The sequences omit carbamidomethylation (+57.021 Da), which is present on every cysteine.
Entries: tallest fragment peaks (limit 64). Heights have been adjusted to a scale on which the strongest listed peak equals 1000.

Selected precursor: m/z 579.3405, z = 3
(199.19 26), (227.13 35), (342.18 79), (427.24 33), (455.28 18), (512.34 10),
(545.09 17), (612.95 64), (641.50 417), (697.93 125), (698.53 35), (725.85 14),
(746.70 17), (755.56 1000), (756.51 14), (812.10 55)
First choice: LLDLGAPGIIVQNEKR
Match confidence: very likely
Could also be: n/a
Modified residues: none | Chemical formula: C77H134N22O23 | Calculated mass: 1734.9992 Da | Precursor error: +0.3 ppm | Bonds covered: 5 of 15 | Observed mass: 1735.000 Da | Stretches of unproven order: A6-R16
Ions assigned: 199.19 (a2) | 227.13 (b2) | 342.18 (b3) | 427.24 (a4) | 455.28 (b4) | 512.34 (b5) | 612.95 (y11(2+)) | 641.50 (y12(2+)) | 697.93 (y13(2+)) | 755.56 (y14(2+)) | 812.10 (y15(2+))

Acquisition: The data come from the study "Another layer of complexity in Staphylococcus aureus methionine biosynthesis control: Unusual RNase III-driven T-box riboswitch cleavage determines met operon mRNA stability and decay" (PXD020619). This sample is of Staphylococcus aureus subsp. aureus str. Newman origin. Proteins were subjected to digestion with trypsin. The spectra were recorded with CID fragmentation. Fragment m/z values are accurate only to about 0.5.